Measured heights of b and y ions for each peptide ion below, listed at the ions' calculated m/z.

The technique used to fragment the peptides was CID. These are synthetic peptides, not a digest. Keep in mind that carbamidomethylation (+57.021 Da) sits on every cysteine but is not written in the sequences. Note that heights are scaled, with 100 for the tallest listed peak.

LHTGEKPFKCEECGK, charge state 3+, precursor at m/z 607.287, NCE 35
- 204.134 | 0.9 y2;
- 205.113 | 0.4 b4(2+);
- 247.107 | 0.1 y4(2+);
- 251.150 | 25.1 b2;
- 269.635 | 0.2 b5(2+);
- 352.198 | 2.5 b3;
- 364.165 | 5.3 y3;
- 382.208 | 0.2 b7(2+);
- 391.644 | 1.1 y6(2+);
- 409.219 | 0.3 b4;
- 455.743 | 2.0 b8(2+);
- 493.208 | 3.2 y4;
- 529.226 | 0.7 y8(2+);
- 538.262 | 1.5 b5;
- 577.752 | 5.9 y9(2+);
- 599.805 | 1.1 b10(2+);
- 622.250 | 1.6 y5;
- 641.800 | 11.8 y10(2+);
- 664.327 | 3.9 b11(2+);
- 666.357 | 1.4 b6;
- 706.321 | 1.5 y11(2+);
- 728.848 | 1.2 b12(2+);
- 734.832 | 28.7 y12(2+);
- 763.410 | 1.4 b7;
- 782.281 | 7.7 y6;
- 785.355 | 100.0 y13(2+);
- 808.863 | 0.5 b13(2+);
- 837.374 | 7.9 b14(2+);
- 853.885 | 1.3 y14(2+);
- 910.376 | 1.8 y7;
- 910.478 | 1.8 b8;
- 1038.573 | 0.3 b9;
- 1057.444 | 0.6 y8;
- 1154.497 | 2.3 y9;
- 1198.604 | 0.2 b10;
- 1282.592 | 0.1 y10

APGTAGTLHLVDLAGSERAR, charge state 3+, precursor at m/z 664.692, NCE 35
- 201.632 | 0.8 y3(2+);
- 226.119 | 1.2 b3;
- 246.156 | 0.4 y2;
- 266.154 | 0.3 y4(2+);
- 327.166 | 5.6 b4;
- 338.180 | 0.5 y6(2+);
- 373.699 | 0.6 y7(2+);
- 398.203 | 4.1 b5;
- 402.257 | 2.4 y3;
- 403.711 | 0.5 b9(2+);
- 430.241 | 25.9 y8(2+);
- 455.225 | 0.8 b6;
- 460.253 | 0.6 b10(2+);
- 487.754 | 1.8 y9(2+);
- 509.788 | 0.7 b11(2+);
- 531.300 | 1.0 y4;
- 537.289 | 3.6 y10(2+);
- 556.273 | 4.8 b7;
- 567.301 | 2.2 b12(2+);
- 593.831 | 4.8 y11(2+);
- 618.332 | 1.1 y5;
- 623.843 | 3.0 b13(2+);
- 659.362 | 0.6 b14(2+);
- 675.353 | 1.0 y6;
- 718.902 | 15.1 y13(2+);
- 731.388 | 0.9 b16(2+);
- 746.390 | 0.8 y7;
- 769.426 | 14.3 y14(2+);
- 797.937 | 100.0 y15(2+);
- 806.416 | 1.0 b9;
- 833.455 | 85.6 y16(2+);
- 859.474 | 7.7 y8;
- 873.960 | 2.4 b18(2+);
- 883.979 | 29.4 y17(2+);
- 909.479 | 2.8 b19(2+);
- 919.500 | 1.5 b10;
- 974.501 | 0.5 y9;
- 1018.568 | 0.4 b11;
- 1073.570 | 0.6 y10;
- 1133.595 | 4.9 b12;
- 1186.654 | 0.1 y11;
- 1246.679 | 0.1 b13;
- 1323.713 | 0.1 y12;
- 1590.812 | 0.3 b17

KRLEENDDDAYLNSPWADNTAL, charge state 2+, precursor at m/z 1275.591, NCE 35
- 398.287 | 1.1 b3;
- 418.230 | 0.5 y4;
- 527.330 | 4.2 b4;
- 533.257 | 0.4 y5;
- 604.294 | 3.6 y6;
- 656.373 | 11.4 b5;
- 675.302 | 0.9 b11(2+);
- 770.416 | 6.7 b6;
- 790.373 | 2.9 y7;
- 832.382 | 2.1 b14(2+);
- 880.908 | 1.6 b15(2+);
- 885.442 | 45.3 b7;
- 887.426 | 64.4 y8;
- 973.948 | 5.2 b16(2+);
- 974.458 | 26.7 y9;
- 1000.469 | 67.4 b8;
- 1009.466 | 17.6 b17(2+);
- 1066.980 | 74.4 b18(2+);
- 1088.501 | 19.5 y10;
- 1115.496 | 100.0 b9;
- 1124.001 | 20.8 b19(2+);
- 1174.525 | 25.5 b20(2+);
- 1186.533 | 27.4 b10;
- 1201.585 | 55.4 y11;
- 1210.043 | 64.6 b21(2+);
- 1211.543 | 24.6 y21(2+)

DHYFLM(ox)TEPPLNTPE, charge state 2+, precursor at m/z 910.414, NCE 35
- 245.113 | 0.1 y2;
- 346.161 | 4.5 y3;
- 416.156 | 1.9 b3;
- 460.204 | 1.0 y4;
- 462.700 | 0.1 b7(2+);
- 563.225 | 2.7 b4;
- 573.288 | 0.4 y5;
- 624.274 | 0.1 b10(2+);
- 670.341 | 2.3 y6;
- 676.309 | 5.6 b5;
- 737.837 | 1.3 b12(2+);
- 767.393 | 99.6 y7;
- 788.361 | 15.7 b13(2+);
- 823.344 | 7.4 b6;
- 836.887 | 2.9 b14(2+);
- 896.436 | 2.5 y8;
- 924.392 | 2.9 b7;
- 997.484 | 3.0 y9;
- 1053.435 | 100.0 b8;
- 1144.519 | 3.9 y10;
- 1150.487 | 2.8 b9;
- 1247.540 | 0.7 b10;
- 1257.603 | 1.3 y11;
- 1360.624 | 8.2 b11;
- 1404.672 | 0.2 y12;
- 1474.667 | 10.0 b12;
- 1567.735 | 0.2 y13;
- 1575.715 | 28.0 b13

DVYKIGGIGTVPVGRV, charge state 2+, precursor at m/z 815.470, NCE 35
- 274.187 | 0.4 y2;
- 331.209 | 3.9 y3;
- 378.166 | 6.0 b3;
- 430.277 | 0.6 y4;
- 449.279 | 0.1 y9(2+);
- 452.250 | 0.1 b9(2+);
- 506.261 | 7.0 b4;
- 506.301 | 7.0 y11(2+);
- 527.330 | 51.7 y5;
- 552.308 | 0.1 b11(2+);
- 562.843 | 0.4 y12(2+);
- 619.345 | 27.4 b5;
- 626.398 | 20.6 y6;
- 626.890 | 20.6 y13(2+);
- 650.369 | 0.4 b13(2+);
- 676.366 | 6.9 b6;
- 708.422 | 24.6 y14(2+);
- 727.446 | 8.9 y7;
- 733.388 | 2.4 b7;
- 756.930 | 9.7 b15(2+);
- 757.956 | 18.0 y15(2+);
- 784.468 | 45.6 y8;
- 846.472 | 9.3 b8;
- 897.552 | 9.3 y9;
- 903.493 | 2.5 b9;
- 954.573 | 19.7 y10;
- 1004.541 | 2.0 b10;
- 1011.595 | 100.0 y11;
- 1103.609 | 21.0 b11;
- 1124.679 | 49.2 y12;
- 1200.662 | 0.4 b12;
- 1252.774 | 4.4 y13;
- 1299.731 | 3.0 b13;
- 1356.752 | 0.5 b14;
- 1415.837 | 0.6 y14